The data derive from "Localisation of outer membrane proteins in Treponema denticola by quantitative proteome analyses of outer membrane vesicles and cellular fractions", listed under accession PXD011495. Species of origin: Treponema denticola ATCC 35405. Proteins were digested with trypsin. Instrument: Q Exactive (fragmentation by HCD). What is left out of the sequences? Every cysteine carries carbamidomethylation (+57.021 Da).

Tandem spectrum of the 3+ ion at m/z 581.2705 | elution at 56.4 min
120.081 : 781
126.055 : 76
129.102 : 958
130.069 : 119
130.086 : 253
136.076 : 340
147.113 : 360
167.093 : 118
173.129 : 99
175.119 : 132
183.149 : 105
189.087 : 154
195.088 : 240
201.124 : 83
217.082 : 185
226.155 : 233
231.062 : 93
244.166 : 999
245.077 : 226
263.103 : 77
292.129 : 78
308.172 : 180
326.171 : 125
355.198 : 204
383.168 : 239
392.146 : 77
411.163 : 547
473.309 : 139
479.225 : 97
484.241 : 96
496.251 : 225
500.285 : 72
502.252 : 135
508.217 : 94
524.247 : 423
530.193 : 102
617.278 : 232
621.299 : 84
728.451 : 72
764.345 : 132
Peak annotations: {"y(1)": 147.113, "y(2)": 244.166, "y(4)": 502.252, "y(5)": 617.278, "y(6)": 764.345, "b(2)": 217.082, "b(4)": 411.163, "b(5)": 524.247, "b(6)": 621.299, "y(1)-18": 129.102, "y(1)-17": 130.086, "y(2)-18": 226.155, "y(3)-18": 355.198, "y(4)-18": 484.241, "a(2)": 189.087, "a(4)": 383.168, "a(5)": 496.251, "internal GH-28": 167.093, "internal GH": 195.088, "internal DE": 245.077, "internal FD": 263.103, "internal GHI": 308.172, "internal PLD": 326.171, "internal DEF": 392.146, "imm(F)": 120.081}
Sequence: SEGHIPLDEFDEEPK
Conf.: 99%
PTMs: none
Error: +3.1 ppm
Intensity explained: 81%
Backbone bonds with an ion: 9 of 14
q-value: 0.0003
From protein: Cytidylate kinase (cmk, Q73KY7)
Protein positions: 296-310
Neutral mass: 1740.790 Da